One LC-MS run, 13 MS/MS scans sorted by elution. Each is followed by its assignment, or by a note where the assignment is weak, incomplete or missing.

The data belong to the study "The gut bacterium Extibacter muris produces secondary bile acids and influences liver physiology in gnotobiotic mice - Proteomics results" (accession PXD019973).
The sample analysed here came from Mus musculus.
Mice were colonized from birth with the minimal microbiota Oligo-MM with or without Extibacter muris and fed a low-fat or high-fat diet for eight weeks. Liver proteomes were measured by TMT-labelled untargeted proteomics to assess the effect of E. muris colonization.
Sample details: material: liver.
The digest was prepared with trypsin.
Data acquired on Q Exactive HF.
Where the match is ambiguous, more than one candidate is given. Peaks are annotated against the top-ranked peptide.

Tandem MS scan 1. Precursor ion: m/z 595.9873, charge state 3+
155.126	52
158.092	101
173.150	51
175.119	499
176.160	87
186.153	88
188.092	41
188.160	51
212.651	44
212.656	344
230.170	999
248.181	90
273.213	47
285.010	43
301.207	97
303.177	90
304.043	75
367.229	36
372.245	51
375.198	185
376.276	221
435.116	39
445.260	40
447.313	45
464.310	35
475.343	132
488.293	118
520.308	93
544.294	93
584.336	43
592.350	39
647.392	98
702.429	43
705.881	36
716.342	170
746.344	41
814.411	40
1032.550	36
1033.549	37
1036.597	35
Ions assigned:
- y1 +R, 175.119
- y3 +AE, 375.198
- y7, 746.344
- b1 +[TMT6plex]-H, 367.229
- b4 2+ +K[TMT6plex]WE, 520.308
- b5 2+ +Q, 584.336
- b8 2+ +AGD, 705.881
- y1-NH3, 158.092
- whole tag, 230.170
Rank 1: [TMT6plex]-HK[TMT6plex]WEQAGDAER isolated at M+1 [80%]; alternatively [TMT6plex]-HK[TMT6plex]WEQGGEAER isolated at M+1 [15%]
More than one peptide fits the precursor and some of the fragments.

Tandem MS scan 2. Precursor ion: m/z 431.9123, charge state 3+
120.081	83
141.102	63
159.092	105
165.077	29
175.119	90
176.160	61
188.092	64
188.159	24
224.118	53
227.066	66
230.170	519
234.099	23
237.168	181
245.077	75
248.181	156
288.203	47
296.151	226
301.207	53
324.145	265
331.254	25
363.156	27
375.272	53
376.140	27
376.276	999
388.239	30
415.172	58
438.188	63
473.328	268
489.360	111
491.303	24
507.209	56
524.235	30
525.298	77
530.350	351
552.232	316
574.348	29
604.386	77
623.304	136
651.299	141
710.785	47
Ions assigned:
- y1 +K[TMT6plex], 376.276
- y2 +P, 473.328
- y2 2+, 237.168
- y3 +G, 530.350
- b2 +HW, 324.145
- b4 +GG, 438.188
- b5 +N, 552.232
- b6 +V, 651.299
- b3-H2O, 363.156
- a2, 296.151
- a5, 524.235
- a6, 623.304
- internal-WGGN, 415.172
- imm W, 159.092
- whole tag, 230.170
Rank 1: HWGGNVLGPK[TMT6plex] [99%]
Backbone bonds with an ion: 7 of 9; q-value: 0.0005

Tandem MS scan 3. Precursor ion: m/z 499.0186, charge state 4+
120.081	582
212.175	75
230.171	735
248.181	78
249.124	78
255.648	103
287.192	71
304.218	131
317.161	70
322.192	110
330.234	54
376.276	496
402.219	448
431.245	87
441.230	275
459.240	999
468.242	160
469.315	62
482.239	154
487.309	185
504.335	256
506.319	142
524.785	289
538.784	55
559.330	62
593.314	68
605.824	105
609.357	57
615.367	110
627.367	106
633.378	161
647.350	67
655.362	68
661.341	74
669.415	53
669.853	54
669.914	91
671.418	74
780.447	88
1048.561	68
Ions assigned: nothing assigned
Rank 1: no peptide assigned

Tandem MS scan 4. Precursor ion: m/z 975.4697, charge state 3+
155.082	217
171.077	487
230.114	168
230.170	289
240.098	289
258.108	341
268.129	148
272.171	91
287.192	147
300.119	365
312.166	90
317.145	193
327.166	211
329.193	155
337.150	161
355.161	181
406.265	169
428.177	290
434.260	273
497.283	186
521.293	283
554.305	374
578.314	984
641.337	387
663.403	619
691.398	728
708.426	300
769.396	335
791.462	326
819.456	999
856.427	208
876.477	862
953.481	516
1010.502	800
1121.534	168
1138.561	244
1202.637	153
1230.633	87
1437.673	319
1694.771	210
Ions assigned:
- y2 +PR, 272.171
- y3 +G, 329.193
- y5 +PA, 497.283
- y6 +G, 554.305
- y7 +S, 641.337
- y9 +GA, 769.396
- y10 +S, 856.427
- y11 +P, 953.481
- y12 +G, 1010.502
- y13 +Q, 1138.561
- y16 +P[Oxidation]GE, 1437.673
- y19 +P[Oxidation]GS, 1694.771
- b1 +[TMT6plex]-G, 287.192
- b2 +F, 434.260
- b3 +S, 521.293
- b4 +G, 578.314
- b5 +L, 691.398
- b6 +Q, 819.456
- b7 +G, 876.477
- b11, 1230.633
- y3-NH3, 312.166
- y13-NH3, 1121.534
- a2, 406.265
- a5, 663.403
- a6, 791.462
- a11, 1202.637
- internal-GP, 155.082
- internal-P[Oxidation]G, 171.077
- internal-EQ-CO, 230.114
- internal-EQ-H2O, 240.098
- internal-EQ, 258.108
- internal-GPP[Oxidation], 268.129
- internal-P[Oxidation]GE, 300.119
- internal-PP[Oxidation]GS, 355.161
- internal-P[Oxidation]GEQ, 428.177
- whole tag, 230.170
Rank 1: [TMT6plex]-GFSGLQGPP[Oxidation]GSP[Oxidation]GSP[Oxidation]GEQGPSGASGPAGPR [70%]

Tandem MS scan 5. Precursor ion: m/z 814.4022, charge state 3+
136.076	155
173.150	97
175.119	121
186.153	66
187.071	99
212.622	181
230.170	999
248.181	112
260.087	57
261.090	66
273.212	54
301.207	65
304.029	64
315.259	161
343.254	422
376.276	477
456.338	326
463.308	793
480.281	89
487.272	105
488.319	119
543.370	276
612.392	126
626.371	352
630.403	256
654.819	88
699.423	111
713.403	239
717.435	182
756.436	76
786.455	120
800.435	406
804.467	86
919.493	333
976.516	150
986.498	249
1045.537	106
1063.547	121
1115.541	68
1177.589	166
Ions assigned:
- y1 +K[TMT6plex], 376.276
- y2 +S, 463.308
- y3 +Y, 626.371
- y4 +S, 713.403
- y5 +S, 800.435
- y7 +GE, 986.498
- y8 +E, 1115.541
- b1 +[TMT6plex]-I, 343.254
- b2 +I, 456.338
- b3 +S, 543.370
- b4 +S, 630.403
- b5 +S, 717.435
- b6 +S, 804.467
- b7 +D, 919.493
- b8 +G, 976.516
- b9 +S, 1063.547
- b10 +N, 1177.589
- b4-H2O, 612.392
- b5-H2O, 699.423
- b6-H2O, 786.455
- b9-H2O, 1045.537
- a1, 315.259
- internal-EG, 187.071
- internal-SDG, 260.087
- imm Y, 136.076
- whole tag, 230.170
Rank 1: [TMT6plex]-IISSSSDGSNM[Oxidation]EGESSYSK[TMT6plex] isolated at M+2 [90%]
Backbone bonds with an ion: 17 of 18; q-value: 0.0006

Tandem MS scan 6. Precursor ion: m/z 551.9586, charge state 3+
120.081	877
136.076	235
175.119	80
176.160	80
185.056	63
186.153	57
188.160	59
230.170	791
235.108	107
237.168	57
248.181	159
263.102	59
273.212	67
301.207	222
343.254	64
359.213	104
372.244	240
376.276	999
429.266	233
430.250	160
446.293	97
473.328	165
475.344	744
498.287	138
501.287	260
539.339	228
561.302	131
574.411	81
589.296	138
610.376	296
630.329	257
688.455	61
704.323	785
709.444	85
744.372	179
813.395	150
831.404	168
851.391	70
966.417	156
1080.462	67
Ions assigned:
- y1 +K[TMT6plex], 376.276
- y2 +V, 475.344
- y3 +V, 574.411
- y4 +N, 688.455
- b1 +[TMT6plex]-A, 301.207
- b2 +A, 372.244
- b3 +G, 429.266
- b4 +C[Carbamidomethyl], 589.296
- b5 +D, 704.323
- b6 +F, 851.391
- b7 +N[Deamidated], 966.417
- b8 +N, 1080.462
- a1, 273.212
- a4, 561.302
- internal-DF-CO, 235.108
- internal-DF, 263.102
- imm F, 120.081
- whole tag, 230.170
Rank 1: [TMT6plex]-AAGC[Carbamidomethyl]DFN[Deamidated]NVVK[TMT6plex] [99%]
Backbone bonds with an ion: 10 of 10; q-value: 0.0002

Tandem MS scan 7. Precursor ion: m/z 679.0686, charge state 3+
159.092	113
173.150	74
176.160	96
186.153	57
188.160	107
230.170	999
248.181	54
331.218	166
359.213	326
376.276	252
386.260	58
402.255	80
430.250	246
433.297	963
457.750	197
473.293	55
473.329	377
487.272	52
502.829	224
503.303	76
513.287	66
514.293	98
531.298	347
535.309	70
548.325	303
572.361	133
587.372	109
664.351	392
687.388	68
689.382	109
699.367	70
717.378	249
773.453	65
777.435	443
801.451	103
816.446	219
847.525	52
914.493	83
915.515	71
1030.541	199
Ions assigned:
- y1 +K[TMT6plex], 376.276
- y2 +G, 433.297
- y3 +N[Deamidated], 548.325
- y5 2+ +VK[TMT6plex], 502.829
- b1 +[TMT6plex]-E, 359.213
- b2 +A, 430.250
- b3 +T, 531.298
- b4 +W, 717.378
- b5 +V, 816.446
- b6 +V, 915.515
- b7 +D, 1030.541
- b10 2+ +VK[TMT6plex]N[Deamidated], 801.451
- b3-H2O, 513.287
- b4-H2O, 699.367
- a1, 331.218
- a2, 402.255
- a3, 503.303
- a4, 689.382
- internal-K[TMT6plex]N[Deamidated], 473.293
- internal-DVK[TMT6plex], 572.361
- internal-DVK[TMT6plex]N[Deamidated], 687.388
- imm W, 159.092
- whole tag, 230.170
- b3-H2O 13C, 514.293
Rank 1: [TMT6plex]-EATWVVDVK[TMT6plex]N[Deamidated]GK[TMT6plex] isolated at M+1 [90%]
Backbone bonds with an ion: 10 of 11

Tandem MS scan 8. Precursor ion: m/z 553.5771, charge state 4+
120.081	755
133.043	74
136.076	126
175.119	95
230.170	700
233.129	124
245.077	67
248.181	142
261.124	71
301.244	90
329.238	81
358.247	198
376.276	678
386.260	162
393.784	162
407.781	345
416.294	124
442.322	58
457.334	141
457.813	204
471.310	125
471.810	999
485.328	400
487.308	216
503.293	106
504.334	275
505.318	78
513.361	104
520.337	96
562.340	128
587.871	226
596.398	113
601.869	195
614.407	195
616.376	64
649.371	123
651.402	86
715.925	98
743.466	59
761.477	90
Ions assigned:
- y1 +K[TMT6plex], 376.276
- y2 +Q, 504.334
- y3 +F, 651.402
- b2 2+ +[TMT6plex]-QK[TMT6plex], 358.247
- b3 2+ +V, 407.781
- b4 2+ +Q, 471.810
- b5 2+ +P, 520.337
- b6 2+ +Y, 601.869
- b8 2+ +LD, 715.925
- y2-NH3, 487.308
- internal-PY-CO, 233.129
- internal-DE, 245.077
- internal-PY, 261.124
- internal-K[TMT6plex]V, 457.334
- imm F, 120.081
- imm Y, 136.076
- whole tag, 230.170
Rank 1: [TMT6plex]-QK[TMT6plex]VQPYLDEFQK[TMT6plex] isolated at M+1 [99%]
Backbone bonds with an ion: 9 of 11; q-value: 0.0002

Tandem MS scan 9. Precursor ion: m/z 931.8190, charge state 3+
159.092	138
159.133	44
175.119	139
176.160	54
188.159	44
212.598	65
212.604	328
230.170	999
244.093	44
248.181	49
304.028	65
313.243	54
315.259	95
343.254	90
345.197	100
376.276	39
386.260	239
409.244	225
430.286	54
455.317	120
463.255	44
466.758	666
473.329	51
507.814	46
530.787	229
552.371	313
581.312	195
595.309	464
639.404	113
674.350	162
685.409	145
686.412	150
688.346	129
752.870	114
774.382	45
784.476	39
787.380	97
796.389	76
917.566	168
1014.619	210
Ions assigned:
- y4, 463.255
- y6 +PK[TMT6plex], 917.566
- y7 +P, 1014.619
- y7 2+, 507.814
- b1 +[TMT6plex]-D, 345.197
- b3 2+ +K[TMT6plex]D, 409.244
- b4 2+ +D, 466.758
- b5 2+ +Q, 530.787
- b6 2+ +E, 595.309
- b7 2+ +W, 688.346
- b8 2+ +E, 752.870
- b9 2+ +S, 796.389
- b9-H2O 2+, 787.380
- internal-DQ, 244.093
- internal-PK[TMT6plex], 455.317
- internal-PPK[TMT6plex], 552.371
- internal-SPPK[TMT6plex], 639.404
- imm W, 159.092
- whole tag, 230.170
Rank 1: [TMT6plex]-DK[TMT6plex]DDQEWESTSPPK[TMT6plex]PTVF [99%]
Backbone bonds with an ion: 11 of 17; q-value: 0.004

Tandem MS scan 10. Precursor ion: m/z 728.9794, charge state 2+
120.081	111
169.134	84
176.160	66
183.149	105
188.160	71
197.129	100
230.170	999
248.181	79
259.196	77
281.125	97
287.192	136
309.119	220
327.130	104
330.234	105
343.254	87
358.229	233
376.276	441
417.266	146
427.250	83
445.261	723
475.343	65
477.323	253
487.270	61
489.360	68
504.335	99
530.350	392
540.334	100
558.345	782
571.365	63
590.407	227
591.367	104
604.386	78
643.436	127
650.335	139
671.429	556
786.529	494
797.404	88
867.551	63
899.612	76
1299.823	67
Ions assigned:
- y1 +K[TMT6plex], 376.276
- y2 +T, 477.323
- y3 +L, 590.407
- y5 +PV, 786.529
- y6 +L, 899.612
- b1 +[TMT6plex]-G, 287.192
- b2 +A, 358.229
- b3 +S, 445.261
- b4 +L, 558.345
- b5 +L, 671.429
- b7 +PV, 867.551
- b3-H2O, 427.250
- b4-H2O, 540.334
- a1, 259.196
- a2, 330.234
- a3, 417.266
- a4, 530.350
- a5, 643.436
- internal-PV-CO, 169.134
- internal-PV, 197.129
- whole tag, 230.170
Rank 1: [TMT6plex]-GASLLPVLTK[TMT6plex] [99%]
Backbone bonds with an ion: 8 of 9; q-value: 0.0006

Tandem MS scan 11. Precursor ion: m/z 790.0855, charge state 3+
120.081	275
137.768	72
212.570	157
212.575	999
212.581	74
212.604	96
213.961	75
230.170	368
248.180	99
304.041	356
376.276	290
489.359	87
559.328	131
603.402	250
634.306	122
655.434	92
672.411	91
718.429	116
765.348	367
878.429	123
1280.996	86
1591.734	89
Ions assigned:
- y1 +K[TMT6plex], 376.276
- y2 +L, 489.359
- y4 +GG, 603.402
- y5 +N[Deamidated], 718.429
- b4, 634.306
- b5 +M, 765.348
- b6 +L, 878.429
- whole tag, 230.170
Rank 1: [TMT6plex]-EGSMMLQIDVDTVN[Deamidated]GGLK[TMT6plex] isolated at M+2 [90%]
Backbone bonds with an ion: 7 of 17

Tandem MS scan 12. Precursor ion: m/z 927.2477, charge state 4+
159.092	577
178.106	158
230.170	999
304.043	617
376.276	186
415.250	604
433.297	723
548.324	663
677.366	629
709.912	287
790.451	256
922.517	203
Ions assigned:
- y1 +K[TMT6plex], 376.276
- y2 +G, 433.297
- y3 +D, 548.324
- y4 +E, 677.366
- y5 +I, 790.451
- b2 +[TMT6plex]-GQ, 415.250
- b7, 922.517
- imm W, 159.092
- whole tag, 230.170
Rank 1: [TMT6plex]-GQPPVVDGELYNEVK[TMT6plex]VEESSWLIEDGK[TMT6plex] isolated at M+2 [80%]; alternatively [TMT6plex]-GQPPVVDGELYN[Deamidated]EVK[TMT6plex]VEESSWLIEDGK[TMT6plex] isolated at M+1 [10%]
Either deamidation, or the instrument picked a heavier isotope.

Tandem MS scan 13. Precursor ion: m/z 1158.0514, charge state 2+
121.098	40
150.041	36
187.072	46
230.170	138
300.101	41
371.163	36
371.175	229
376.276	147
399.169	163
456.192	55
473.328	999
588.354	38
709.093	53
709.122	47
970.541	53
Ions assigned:
- y1 +K[TMT6plex], 376.276
- y2 +P, 473.328
- y3 +D, 588.354
- whole tag, 230.170
Rank 1: [TMT6plex]-NGWMYWTDWEEDPK[TMT6plex] [60%]